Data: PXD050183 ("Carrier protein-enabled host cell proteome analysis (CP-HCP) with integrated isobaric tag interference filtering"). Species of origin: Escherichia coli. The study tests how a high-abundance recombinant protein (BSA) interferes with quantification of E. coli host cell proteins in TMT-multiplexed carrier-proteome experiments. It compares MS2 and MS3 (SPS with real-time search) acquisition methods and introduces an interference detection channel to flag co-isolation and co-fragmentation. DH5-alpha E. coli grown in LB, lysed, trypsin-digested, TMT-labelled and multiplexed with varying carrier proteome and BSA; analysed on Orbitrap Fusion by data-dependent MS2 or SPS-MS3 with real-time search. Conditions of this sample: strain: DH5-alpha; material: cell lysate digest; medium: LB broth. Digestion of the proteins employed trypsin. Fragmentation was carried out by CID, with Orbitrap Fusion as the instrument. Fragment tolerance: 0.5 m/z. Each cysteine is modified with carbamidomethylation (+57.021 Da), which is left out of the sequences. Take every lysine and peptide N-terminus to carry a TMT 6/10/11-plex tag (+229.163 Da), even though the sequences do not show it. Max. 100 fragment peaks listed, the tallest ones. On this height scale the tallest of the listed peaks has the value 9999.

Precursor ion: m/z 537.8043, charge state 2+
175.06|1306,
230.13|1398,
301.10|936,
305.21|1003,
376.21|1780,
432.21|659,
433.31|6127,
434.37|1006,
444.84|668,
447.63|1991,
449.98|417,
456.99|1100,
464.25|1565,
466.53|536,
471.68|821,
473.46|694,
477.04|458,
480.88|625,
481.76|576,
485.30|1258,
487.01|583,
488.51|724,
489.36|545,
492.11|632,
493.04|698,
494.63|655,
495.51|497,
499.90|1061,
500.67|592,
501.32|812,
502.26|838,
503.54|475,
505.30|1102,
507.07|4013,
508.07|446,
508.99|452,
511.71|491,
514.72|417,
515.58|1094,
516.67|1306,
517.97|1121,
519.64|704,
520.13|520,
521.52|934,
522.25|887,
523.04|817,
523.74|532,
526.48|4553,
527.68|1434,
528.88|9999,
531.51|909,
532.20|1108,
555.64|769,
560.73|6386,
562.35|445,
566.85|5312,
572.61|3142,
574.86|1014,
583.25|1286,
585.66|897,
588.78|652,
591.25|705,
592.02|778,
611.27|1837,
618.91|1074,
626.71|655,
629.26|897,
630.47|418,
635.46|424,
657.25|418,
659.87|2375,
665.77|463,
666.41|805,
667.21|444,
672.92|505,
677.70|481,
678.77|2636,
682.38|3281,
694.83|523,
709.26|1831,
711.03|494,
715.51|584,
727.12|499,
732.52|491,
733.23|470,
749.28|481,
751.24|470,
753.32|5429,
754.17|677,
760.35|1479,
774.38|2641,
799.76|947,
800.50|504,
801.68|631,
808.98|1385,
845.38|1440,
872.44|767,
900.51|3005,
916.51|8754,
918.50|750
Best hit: AYFAAFR
Probability: 0.95
Chemical formula: C50[13C]4H76N11[15N]O11
Calculated mass: 1073.5861 Da
Matched intensity: 25%
Bonds covered: 4 of 6
Protein match: Intermembrane phospholipid transport system binding protein MlaC (mlaC, P0ADV7)
Organism: Escherichia coli
Neutral mass: 1073.594 Da
Termini: one end was not made by the enzyme
Interpreted peaks: y(1) at 175.06, y(6) at 774.38, b(1) at 301.10, b(4) at 682.38, b(5) at 753.32, b(6) at 900.51, y(3)-17 at 376.21, a(3) at 583.25, a(6) at 872.44, y(4) or b(2) at 464.25, y(5) or b(3) at 611.27, prec-18^2 at 528.88, b(5) iso1 at 754.17